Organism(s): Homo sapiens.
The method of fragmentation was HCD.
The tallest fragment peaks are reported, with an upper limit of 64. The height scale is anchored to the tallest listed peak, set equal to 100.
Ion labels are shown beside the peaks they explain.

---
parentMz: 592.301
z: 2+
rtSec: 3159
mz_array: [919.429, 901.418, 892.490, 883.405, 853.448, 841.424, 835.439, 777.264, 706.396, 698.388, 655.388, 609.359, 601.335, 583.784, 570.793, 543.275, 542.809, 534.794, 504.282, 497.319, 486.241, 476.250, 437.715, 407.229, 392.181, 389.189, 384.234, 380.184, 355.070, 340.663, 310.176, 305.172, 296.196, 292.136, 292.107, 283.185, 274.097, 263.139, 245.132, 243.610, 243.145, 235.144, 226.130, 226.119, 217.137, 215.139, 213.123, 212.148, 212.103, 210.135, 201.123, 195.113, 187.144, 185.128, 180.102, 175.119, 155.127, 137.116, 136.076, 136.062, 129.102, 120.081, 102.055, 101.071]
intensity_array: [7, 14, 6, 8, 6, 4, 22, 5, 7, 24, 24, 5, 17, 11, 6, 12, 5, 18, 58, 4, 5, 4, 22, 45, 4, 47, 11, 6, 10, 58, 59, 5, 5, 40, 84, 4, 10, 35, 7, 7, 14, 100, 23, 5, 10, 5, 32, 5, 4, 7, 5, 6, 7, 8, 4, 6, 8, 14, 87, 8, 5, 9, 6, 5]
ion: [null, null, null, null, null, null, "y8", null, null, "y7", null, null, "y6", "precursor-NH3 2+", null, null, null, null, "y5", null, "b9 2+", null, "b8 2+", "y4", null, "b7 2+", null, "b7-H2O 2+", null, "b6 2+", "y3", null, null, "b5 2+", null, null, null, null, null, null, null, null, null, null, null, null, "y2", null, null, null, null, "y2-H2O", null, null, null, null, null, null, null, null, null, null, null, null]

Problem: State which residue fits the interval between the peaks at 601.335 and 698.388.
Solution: Spacing 97.053 -> proline (P), residue mass 97.053.

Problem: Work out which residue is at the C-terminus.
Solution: Proline, i.e. P.

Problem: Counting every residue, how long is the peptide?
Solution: 11 amino acid residues.

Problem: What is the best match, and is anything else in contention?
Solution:
- [+43.0058]-AHPHPPPPPPP (prob. 0.90)

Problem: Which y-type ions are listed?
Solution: y2, y3, y4, y5, y6, y7 and y8.

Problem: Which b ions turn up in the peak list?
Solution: b5, b6, b7, b8 and b9.

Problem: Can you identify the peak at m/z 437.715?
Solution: The m/z 437.715 peak is b8 2+, meaning the first 8 residues (AHPHPPPP), charge 2+.